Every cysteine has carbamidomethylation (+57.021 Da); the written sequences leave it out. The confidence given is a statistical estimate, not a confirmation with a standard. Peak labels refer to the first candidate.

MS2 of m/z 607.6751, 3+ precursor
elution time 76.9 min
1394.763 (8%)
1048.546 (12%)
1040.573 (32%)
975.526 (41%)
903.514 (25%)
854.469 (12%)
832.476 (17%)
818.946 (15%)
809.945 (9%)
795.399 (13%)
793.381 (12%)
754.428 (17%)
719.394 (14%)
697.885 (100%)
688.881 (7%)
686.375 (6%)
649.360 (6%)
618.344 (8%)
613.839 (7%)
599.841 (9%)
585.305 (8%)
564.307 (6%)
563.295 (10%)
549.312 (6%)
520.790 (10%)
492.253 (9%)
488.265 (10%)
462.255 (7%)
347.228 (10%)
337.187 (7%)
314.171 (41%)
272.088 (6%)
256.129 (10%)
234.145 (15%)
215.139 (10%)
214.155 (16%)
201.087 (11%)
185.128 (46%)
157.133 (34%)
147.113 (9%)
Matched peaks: 147.11 = y1, 157.13 = a2, 185.13 = b2, 201.09 = internal AE, 215.14 = internal LT, 234.15 = y2, 256.13 = internal PAS, 314.17 = b3, 347.23 = y3, 462.26 = y4, 492.25 = internal PASVH, 520.79 = y10++, 563.30 = internal PASVHA, 613.84 = y12++, 618.34 = y6, 649.36 = y13++, 688.88 = y14-H2O++, 697.89 = y14++, 719.39 = y7, 754.43 = y15++, 809.95 = y16-H2O++, 818.95 = y16++, 832.48 = y8, 854.47 = y17++, 903.51 = y9, 1040.57 = y10, 1394.76 = y14
Interpretation: LAELPASVHALTGVDLSK
How sure: 99%
Modified residues: none
Formula: C81H137N21O26
Matched intensity: 77%
Protein: Flotillin-2 (FLOT2, Q14254)
Location: 399-416
Taxon: Homo sapiens
Observed mass: 1820.003 Da

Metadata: The material is from Homo sapiens. Recorded for this sample: strain: NB4; material: cells; medium: RPMI-1640; method: label-free nanoLC-MS/MS, Q Exactive, Top10 HCD. Precursors were fragmented using HCD.